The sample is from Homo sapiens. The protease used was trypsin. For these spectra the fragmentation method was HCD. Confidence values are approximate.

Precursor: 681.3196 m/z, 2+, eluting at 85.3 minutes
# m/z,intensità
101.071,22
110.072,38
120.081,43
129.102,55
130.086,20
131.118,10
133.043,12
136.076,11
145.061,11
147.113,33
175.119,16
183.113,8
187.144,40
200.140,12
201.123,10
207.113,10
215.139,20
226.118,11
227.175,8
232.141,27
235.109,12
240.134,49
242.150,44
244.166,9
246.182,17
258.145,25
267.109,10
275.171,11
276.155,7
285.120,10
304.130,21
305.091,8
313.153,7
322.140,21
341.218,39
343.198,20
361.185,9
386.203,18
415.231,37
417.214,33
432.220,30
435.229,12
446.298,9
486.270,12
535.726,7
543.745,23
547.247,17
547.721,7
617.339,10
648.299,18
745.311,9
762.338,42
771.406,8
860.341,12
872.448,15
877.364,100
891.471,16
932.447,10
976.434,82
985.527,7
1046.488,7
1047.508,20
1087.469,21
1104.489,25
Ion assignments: 175.119 (y1), 232.141 (y2), 361.185 (y3), 432.220 (y4), 547.247 (y5), 648.299 (y6), 762.338 (y7), 877.364 (y8), 976.434 (y9), 1104.489 (y10), 145.061 (b1), 258.145 (b2), 386.203 (b3), 745.311 (y7-NH3), 860.341 (y8-NH3), 1087.469 (y10-NH3), 543.745 (y10-H2O++), 240.134 (b2-H2O), 341.218 (int(IQV)), 101.071 (immonium Q)
Peptide: [Carbamyl]-TIQVDNTDAEGR
Confidence: near certain, 99%
Precursor error: +2.0 ppm
Bonds covered: 11 of 11
Protein's organism: Homo sapiens
Residues the ladder does not order: none